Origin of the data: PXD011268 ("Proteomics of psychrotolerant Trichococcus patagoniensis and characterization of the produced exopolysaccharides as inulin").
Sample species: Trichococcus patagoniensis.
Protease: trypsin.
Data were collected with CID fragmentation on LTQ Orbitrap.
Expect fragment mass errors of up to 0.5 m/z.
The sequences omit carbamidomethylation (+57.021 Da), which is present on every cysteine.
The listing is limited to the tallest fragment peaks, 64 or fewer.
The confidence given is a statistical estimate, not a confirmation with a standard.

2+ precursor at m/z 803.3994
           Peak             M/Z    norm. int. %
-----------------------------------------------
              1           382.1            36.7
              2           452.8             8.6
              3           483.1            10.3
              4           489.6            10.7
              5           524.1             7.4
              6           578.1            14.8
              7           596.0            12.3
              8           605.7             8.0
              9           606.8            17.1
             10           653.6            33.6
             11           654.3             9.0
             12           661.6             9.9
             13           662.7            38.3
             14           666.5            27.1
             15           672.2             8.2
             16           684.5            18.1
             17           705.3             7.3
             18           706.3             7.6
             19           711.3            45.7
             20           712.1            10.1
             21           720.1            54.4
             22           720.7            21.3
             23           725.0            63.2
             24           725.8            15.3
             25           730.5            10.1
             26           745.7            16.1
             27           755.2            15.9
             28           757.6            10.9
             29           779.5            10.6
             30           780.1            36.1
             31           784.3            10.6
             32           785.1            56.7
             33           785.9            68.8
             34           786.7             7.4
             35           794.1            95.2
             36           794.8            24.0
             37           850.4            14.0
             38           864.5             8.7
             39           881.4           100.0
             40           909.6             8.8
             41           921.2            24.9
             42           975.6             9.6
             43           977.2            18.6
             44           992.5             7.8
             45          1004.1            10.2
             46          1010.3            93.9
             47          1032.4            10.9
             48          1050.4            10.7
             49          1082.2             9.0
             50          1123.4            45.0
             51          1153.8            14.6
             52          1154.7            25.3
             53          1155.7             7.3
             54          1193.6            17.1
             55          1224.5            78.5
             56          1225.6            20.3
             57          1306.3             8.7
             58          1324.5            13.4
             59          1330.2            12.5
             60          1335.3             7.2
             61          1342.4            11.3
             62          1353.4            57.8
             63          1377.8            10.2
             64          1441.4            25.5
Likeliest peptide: DHETLEPVEYFVK [99%]
Modified residues: none
Theoretical neutral mass: 1604.7722 Da
Precursor error: +7.5 ppm
Intensity explained: 48%
Residues the ladder does not order: Y10-K13
Marked peaks: y6 at 784.3; y7 at 881.4; y8 at 1010.3; y9 at 1123.4; y10 at 1224.5; y11 at 1353.4; y12^2+ at 745.7; b3 at 382.1; b4 at 483.1; b5 at 596.0; b6 at 725.0; b8 at 921.2; b9 at 1050.4; y8-18 at 992.5; y11-18 at 1335.3; b5-18 at 578.1; b11-18 at 1342.4; b12-18 at 1441.4; precursor-18^2+ at 794.1; y10 iso1 at 1225.6